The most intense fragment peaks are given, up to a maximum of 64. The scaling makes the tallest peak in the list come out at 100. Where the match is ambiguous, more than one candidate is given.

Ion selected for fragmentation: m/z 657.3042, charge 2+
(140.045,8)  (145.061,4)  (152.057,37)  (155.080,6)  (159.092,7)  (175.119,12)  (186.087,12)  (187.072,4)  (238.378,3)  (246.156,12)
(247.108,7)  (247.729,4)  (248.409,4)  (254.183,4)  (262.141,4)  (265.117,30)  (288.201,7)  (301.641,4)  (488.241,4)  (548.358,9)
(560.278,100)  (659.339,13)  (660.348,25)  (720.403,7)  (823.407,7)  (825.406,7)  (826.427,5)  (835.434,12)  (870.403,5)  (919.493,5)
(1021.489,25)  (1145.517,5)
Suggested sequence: EYGEDGDFLLR
Conf.: confident, 99%
Precursor error: +0.2 ppm
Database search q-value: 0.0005
Residues the ladder does not order: E1-Y2, G3-E4, G6-D7, F8-L9
Peak assignments:
ion	m/z
y1	175.119
y2	288.201
y4	548.358
y6	720.403
y7	835.434
y9	1021.489
a2	265.117

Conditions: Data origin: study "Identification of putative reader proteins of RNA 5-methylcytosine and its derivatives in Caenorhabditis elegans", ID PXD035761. The specimen is from Caenorhabditis elegans. Sample conditions: material: whole worm lysate, RNA bait pulldown; time: gravid adult; medium: NGM plates with E. coli HB101. Proteins were cut into peptides with trypsin. Measured on Q Exactive. Note that fragments of known charge are reported as if singly charged.